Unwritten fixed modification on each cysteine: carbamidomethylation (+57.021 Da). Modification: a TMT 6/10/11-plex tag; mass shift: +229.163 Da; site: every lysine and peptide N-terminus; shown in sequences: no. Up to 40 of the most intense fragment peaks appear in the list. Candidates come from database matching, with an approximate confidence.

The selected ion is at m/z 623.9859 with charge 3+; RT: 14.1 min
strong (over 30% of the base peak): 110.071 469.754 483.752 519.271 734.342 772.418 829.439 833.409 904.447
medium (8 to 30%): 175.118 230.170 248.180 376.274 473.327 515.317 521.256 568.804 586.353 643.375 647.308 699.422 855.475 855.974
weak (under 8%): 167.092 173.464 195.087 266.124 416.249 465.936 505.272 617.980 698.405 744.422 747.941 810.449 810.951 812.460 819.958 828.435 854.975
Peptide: WVAGEGHAVSSNVGDR
Certainty: near certain, 99%
Other candidates: none
Modified residues: only the fixed ones
Calculated mass: 1868.9332 Da
Matched intensity: 76%
Backbone bonds with an ion: 11 of 15
Protein match: Beta-glucosidase cel3A (CTHT_0046670, G0S9P9)
Location: 255-270
Protein's organism: Chaetomium thermophilum
Precursor neutral mass: 1868.936 Da
Peak identities:
b6 829.439
y8 833.409
y7 734.342
y9 904.447
b7^2 483.752
imm(H) 110.071
b8^2 519.271
b5 772.418
y1 175.118
y6 647.308
cleaved tag 230.170
b4 643.375
b2 515.317
b9^2 568.804
b3 586.353
y10^2 521.256
GH-28 internal 167.092
p-18^3 617.980
a5 744.422
b1 416.249
GH internal 195.087
GHA internal 266.124

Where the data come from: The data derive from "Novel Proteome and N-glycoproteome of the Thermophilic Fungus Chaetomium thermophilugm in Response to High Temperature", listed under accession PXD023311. Origin (species): Thermochaetoides thermophila. Experimental condition: strain: CGMCC 3.17990; material: mycelium; medium: CCM medium; time: 3 days growth; temperature: 30, 50 and 55 °C mixed in one TMT set; fraction: 14. Protease for the digest: trypsin. Which instrument and fragmentation? Q Exactive Plus and HCD.